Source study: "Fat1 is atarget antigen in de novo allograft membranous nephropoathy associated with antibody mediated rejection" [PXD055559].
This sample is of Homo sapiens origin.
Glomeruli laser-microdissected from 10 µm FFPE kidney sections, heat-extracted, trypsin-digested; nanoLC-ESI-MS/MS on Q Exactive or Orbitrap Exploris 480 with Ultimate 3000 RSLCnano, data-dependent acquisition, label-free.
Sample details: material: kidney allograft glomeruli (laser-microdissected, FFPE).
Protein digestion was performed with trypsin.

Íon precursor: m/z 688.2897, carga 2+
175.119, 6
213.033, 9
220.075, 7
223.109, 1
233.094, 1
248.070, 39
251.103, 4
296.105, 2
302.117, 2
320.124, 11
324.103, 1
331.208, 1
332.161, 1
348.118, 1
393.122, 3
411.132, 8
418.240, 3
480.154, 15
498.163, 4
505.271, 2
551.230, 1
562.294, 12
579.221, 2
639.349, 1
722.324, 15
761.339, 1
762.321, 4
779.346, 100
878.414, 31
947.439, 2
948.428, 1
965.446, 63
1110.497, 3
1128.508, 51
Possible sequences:
1) SC(cam)YSVGC(cam)GSSGVR, 0.99
Mods: carbamidomethylation on C2 and carbamidomethylation on C7 | Theoretical neutral mass: 1374.5656 Da | Share of listed intensity explained: 93% | Taxon: Homo sapiens | Observed mass: 1374.565 Da | Residues the ladder does not order: S1-C2, G11-V12
What each peak is: y1 = 175.119; a2 = 220.075; internal YS-CO = 223.109; internal YS-H2O = 233.094; b2 = 248.070; internal YS = 251.103; internal C(cam)Y-CO = 296.105; internal C(cam)Y = 324.103; y3 = 331.208; b3-H2O = 393.122; b3 = 411.132; y4 = 418.240; b4-H2O = 480.154; b4 = 498.163; y5 = 505.271; y6 = 562.294; b5-H2O = 579.221; y7 = 722.324; y8-H2O = 761.339; y8-NH3 = 762.321; y8 = 779.346; y9 = 878.414; y10-H2O = 947.439; y10 = 965.446; y11-H2O = 1110.497; y11 = 1128.508